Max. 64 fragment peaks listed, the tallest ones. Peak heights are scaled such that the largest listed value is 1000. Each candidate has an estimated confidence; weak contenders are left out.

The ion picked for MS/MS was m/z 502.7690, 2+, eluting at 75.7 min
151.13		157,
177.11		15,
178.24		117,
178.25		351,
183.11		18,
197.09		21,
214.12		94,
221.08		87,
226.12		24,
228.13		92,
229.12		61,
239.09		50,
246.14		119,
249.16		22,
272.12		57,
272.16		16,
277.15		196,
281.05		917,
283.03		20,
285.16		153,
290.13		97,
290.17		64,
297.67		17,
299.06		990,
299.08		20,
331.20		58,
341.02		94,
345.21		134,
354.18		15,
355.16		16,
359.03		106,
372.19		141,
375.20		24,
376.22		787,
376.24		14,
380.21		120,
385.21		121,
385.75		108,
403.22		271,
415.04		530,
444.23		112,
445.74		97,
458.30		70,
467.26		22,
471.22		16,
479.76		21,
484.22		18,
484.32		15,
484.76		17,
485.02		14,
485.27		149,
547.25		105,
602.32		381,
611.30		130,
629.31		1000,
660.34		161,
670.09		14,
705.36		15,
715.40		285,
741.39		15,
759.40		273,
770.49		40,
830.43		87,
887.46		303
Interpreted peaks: 290.13 y3, 403.22 y4, 629.31 y6, 277.15 b2, 376.22 b3, 602.32 b5, 715.40 b6, 830.43 b7, 272.12 y3-H2O, 385.21 y4-H2O, 611.30 y6-H2O, 249.16 a2
Proposed peptide: YLVPELDGV
Assignment confidence: 99%
Elemental formula: C47H73N9O15 | Calculated mass: 1003.5226 Da | Precursor error: +0.8 ppm | Share of listed intensity explained: 35% | From protein: Vacuolar protein sorting-associated protein 16 homolog (VPS16, Q9H269) | Protein positions: 308-316 | Precursor neutral mass: 1003.523 Da | Order taken from the database: Y1-L2, P4-E5, G8-V9

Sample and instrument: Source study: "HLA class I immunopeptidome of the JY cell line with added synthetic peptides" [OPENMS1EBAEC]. Derived from Homo sapiens. HLA class I immunopeptidome of the JY cell line was measured with synthetic tumor-associated peptides (TUMAPs) spiked in at different amounts. The design is a dilution series of the added peptides with triplicate runs per level. Conditions of this sample: strain: JY cell line. Prep note: protease digestion skipped. The peptide ions were fragmented by CID.